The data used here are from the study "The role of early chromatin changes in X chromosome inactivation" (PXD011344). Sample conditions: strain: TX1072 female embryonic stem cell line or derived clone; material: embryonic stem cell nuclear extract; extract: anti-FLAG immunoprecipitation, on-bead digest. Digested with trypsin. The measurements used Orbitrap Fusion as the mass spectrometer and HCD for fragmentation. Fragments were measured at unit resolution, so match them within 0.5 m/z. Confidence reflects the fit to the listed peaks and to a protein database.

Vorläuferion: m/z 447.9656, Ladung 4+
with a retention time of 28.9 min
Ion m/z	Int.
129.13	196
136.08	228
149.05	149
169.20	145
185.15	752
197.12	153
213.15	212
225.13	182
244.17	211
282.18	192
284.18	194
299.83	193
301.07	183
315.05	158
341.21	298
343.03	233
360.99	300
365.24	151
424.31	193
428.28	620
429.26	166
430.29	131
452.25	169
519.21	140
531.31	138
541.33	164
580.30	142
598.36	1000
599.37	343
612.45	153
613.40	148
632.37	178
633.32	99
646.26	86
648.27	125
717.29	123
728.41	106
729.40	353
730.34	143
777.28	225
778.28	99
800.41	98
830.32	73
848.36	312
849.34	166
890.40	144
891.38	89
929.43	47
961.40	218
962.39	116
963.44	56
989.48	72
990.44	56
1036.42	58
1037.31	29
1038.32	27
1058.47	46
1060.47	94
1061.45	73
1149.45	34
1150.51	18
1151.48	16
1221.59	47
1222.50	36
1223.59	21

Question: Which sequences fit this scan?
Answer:
#1 VLMSHYEEAMGLSGHK - 99%

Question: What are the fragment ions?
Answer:
m/z 129.13: y1-H2O
m/z 136.08: imm. Y
m/z 185.15: a2
m/z 213.15: b2
m/z 284.18: y2
m/z 299.83: y6^2
m/z 341.21: y3
m/z 365.24: y7^2
m/z 428.28: y4
m/z 429.26: y4 isotope
m/z 541.33: y5
m/z 580.30: y6-H2O
m/z 598.36: y6
m/z 599.37: y6 isotope
m/z 729.40: y7
m/z 730.34: y7 isotope
m/z 800.41: y8
m/z 929.43: y9
m/z 989.48: b8
m/z 990.44: b8 isotope
m/z 1058.47: y10
m/z 1060.47: b9
m/z 1061.45: b9 isotope
m/z 1221.59: y11
m/z 1222.50: y11 isotope

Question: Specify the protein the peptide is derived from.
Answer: NFATC2-interacting protein (Nfatc2ip, O09130), residues 366 to 381.

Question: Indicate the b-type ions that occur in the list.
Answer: b2, b8 and b9.

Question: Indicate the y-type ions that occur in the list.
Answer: y2, y3, y4, y5, y6, y7, y8, y9, y10 and y11.